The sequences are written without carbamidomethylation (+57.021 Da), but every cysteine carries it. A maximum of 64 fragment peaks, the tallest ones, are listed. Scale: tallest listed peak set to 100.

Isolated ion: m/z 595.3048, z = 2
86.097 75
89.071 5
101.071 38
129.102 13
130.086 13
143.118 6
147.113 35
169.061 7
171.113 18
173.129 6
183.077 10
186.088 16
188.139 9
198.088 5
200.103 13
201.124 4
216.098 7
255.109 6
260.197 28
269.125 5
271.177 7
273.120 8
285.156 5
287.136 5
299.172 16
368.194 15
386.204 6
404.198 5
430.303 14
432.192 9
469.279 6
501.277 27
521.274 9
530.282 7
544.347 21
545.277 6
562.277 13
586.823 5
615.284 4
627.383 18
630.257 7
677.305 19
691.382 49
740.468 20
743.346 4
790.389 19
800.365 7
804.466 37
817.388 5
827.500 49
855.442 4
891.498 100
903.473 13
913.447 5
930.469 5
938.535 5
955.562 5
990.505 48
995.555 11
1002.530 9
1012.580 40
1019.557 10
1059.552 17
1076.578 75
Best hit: unassigned

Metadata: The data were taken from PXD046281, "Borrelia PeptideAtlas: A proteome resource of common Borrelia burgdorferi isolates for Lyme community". The sample is from Borreliella burgdorferi. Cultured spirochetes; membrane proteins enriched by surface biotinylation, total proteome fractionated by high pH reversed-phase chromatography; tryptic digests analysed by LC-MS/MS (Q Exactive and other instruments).